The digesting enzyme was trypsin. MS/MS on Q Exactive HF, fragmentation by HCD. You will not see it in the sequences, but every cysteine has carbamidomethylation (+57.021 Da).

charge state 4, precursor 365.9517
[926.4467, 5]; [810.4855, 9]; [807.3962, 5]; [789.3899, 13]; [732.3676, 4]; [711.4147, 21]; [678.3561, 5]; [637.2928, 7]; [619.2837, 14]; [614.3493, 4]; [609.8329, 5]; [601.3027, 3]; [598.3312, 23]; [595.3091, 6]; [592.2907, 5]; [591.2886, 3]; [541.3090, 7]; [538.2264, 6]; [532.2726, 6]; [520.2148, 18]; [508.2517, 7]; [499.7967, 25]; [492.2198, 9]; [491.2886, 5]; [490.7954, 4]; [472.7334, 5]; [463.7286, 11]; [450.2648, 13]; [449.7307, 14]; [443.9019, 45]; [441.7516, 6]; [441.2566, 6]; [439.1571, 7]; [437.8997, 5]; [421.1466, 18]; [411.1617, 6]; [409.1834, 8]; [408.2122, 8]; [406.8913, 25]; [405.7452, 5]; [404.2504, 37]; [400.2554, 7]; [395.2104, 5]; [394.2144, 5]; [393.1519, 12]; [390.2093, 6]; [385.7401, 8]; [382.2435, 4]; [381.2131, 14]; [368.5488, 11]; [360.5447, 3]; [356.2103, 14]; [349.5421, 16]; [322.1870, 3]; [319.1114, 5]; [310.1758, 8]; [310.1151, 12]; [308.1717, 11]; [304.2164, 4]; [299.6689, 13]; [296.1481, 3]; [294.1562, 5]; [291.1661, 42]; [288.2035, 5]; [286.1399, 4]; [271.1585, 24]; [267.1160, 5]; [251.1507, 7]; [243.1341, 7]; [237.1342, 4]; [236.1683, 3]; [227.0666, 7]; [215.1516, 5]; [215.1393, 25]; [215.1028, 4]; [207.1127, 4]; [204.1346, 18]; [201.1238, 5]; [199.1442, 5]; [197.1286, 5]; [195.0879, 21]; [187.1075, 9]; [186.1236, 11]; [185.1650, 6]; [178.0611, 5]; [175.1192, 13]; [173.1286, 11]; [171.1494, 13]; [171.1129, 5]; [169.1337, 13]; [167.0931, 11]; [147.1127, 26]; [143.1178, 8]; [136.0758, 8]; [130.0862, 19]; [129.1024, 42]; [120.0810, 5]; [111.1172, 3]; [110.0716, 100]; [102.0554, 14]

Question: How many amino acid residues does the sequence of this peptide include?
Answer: Residue count: 14.

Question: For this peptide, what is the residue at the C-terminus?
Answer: It is lysine (K).

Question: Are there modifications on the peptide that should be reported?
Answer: Yes. Modification(s): deamidation on N3.

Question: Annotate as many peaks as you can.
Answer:
- 147.1127: y1
- 204.1346: y2
- 291.1661: y3
- 404.2504: y4
- 541.3090: y5
- 271.1585: y5^2+
- 598.3312: y6
- 299.6689: y6^2+
- 711.4147: y7
- 356.2103: y7^2+
- 810.4855: y8
- 405.7452: y8^2+
- 349.5421: y10^3+
- 368.5488: y11^3+
- 609.8329: y12^2+
- 406.8913: y12^3+
- 243.1341: b2
- 129.1024: y1-H2O
- 130.0862: y1-NH3
- 186.1236: y2-H2O
- 187.1075: y2-NH3
- 732.3676: b7-H2O
- 215.1393: a2
- 143.1178: internal-LG-CO
- 167.0931: internal-GH-CO
- 171.1129: internal-LG
- 171.1494: internal-VV-CO
- 173.1286: internal-IS-CO
- 195.0879: internal-GH
- 199.1442: internal-VV
- 201.1238: internal-IS
- 237.1342: internal-HV
- 251.1507: internal-HI
- 294.1562: internal-GHV
- 308.1717: internal-LGH
- 310.1151: internal-N(deam)GH
- 409.1834: internal-N(deam)GHV
- 439.1571: internal-EN(deam)GH
- 102.0554: immonium E
- 110.0716: immonium H

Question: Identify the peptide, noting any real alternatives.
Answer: LEN(deam)GHVVLGHISGK
Certainty: probable

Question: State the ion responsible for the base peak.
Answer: m/z 110.0716 corresponds to immonium H, i.e. the immonium ion of histidine.

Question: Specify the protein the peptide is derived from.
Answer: Translation initiation factor IF-1 2 (infA2, Q0K640), residues 26 to 39.

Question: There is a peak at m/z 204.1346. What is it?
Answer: The peak at m/z 204.1346 is assigned to y2, which represents the last 2 residues (GK), charge 1+.